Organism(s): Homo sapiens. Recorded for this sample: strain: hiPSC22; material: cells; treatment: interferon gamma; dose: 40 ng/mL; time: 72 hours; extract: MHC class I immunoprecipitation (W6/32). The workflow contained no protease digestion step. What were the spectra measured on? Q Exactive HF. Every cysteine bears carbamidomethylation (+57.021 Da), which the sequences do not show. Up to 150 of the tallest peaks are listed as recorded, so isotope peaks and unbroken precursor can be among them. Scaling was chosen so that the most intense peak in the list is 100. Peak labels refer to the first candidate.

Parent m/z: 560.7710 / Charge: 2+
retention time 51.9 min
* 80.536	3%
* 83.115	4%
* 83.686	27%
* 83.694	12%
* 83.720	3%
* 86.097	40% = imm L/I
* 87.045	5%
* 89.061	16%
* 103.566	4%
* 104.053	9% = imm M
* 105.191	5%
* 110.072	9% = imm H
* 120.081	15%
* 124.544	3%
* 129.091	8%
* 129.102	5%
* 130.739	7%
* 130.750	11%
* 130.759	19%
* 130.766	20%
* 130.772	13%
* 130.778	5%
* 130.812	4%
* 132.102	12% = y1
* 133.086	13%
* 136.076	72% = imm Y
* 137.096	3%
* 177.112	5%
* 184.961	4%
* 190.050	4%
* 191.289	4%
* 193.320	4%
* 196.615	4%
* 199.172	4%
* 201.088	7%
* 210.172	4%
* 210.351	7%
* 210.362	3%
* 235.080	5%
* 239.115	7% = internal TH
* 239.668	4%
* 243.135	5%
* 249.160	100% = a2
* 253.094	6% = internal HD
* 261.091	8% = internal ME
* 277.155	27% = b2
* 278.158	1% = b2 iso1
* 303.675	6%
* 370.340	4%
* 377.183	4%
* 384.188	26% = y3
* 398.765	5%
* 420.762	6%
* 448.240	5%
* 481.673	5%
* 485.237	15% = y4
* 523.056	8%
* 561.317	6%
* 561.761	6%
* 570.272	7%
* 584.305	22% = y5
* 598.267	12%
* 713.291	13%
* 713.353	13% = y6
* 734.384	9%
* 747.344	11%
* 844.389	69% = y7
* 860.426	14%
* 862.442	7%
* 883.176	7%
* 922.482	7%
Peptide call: YLMEVTHDL
Posterior probability: 0.99
Close rivals: none
Elemental formula: C50H77N11O16S | Theoretical neutral mass: 1119.5270 Da | Explained intensity: 52% | Bonds covered: 6 of 8 | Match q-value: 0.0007